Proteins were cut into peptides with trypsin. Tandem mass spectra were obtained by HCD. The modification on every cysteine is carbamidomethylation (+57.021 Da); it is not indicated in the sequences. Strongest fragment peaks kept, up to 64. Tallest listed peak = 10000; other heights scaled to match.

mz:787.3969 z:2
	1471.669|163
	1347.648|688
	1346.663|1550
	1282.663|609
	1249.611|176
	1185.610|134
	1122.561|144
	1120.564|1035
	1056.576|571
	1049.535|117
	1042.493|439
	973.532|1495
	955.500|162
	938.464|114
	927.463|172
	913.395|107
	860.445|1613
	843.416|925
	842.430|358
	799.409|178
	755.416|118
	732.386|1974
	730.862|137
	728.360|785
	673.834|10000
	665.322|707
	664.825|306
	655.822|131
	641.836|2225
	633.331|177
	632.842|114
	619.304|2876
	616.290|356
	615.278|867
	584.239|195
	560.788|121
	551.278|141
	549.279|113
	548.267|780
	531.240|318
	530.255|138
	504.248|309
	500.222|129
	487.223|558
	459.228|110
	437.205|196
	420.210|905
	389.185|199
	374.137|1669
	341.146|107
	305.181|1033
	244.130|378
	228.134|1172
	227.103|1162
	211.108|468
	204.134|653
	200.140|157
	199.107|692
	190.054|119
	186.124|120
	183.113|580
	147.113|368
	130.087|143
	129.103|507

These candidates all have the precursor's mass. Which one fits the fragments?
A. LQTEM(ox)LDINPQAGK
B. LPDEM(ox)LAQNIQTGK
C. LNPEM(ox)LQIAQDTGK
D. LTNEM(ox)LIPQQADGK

Option: C; peptide: LNPEM(ox)LQIAQDTGK.

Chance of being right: 99%
Ion assignments: 129.103 -> y_1-H2O, 130.087 -> y_1-NH3, 147.113 -> y_1, 186.124 -> y_2-H2O, 199.107 -> internal PE-CO, 200.140 -> a_2, 204.134 -> y_2, 211.108 -> b_2-NH3, 227.103 -> internal PE, 228.134 -> b_2, 305.181 -> y_3, 341.146 -> internal NPE, 374.137 -> internal PEM(ox), 389.185 -> internal M(ox)LQ, 420.210 -> y_4, 437.205 -> b_4-NH3, 487.223 -> internal PEM(ox)L, 530.255 -> y_5-H2O, 531.240 -> y_5-NH3, 548.267 -> y_5, 560.788 -> y_10++, 584.239 -> b_5-NH3, 615.278 -> internal PEM(ox)LQ, 619.304 -> y_6, 641.836 -> y_12-CH4SO++, 664.825 -> y_12-H2O++, 665.322 -> y_12-NH3++, 673.834 -> y_12++, 728.360 -> internal PEM(ox)LQI, 730.862 -> y_13++, 732.386 -> y_7, 842.430 -> y_8-H2O, 843.416 -> y_8-NH3, 860.445 -> y_8, 938.464 -> b_8-NH3, 955.500 -> b_8, 973.532 -> y_9, 1056.576 -> y_10-CH4SO, 1120.564 -> y_10, 1185.610 -> y_11-CH4SO, 1249.611 -> y_11, 1282.663 -> y_12-CH4SO, 1346.663 -> y_12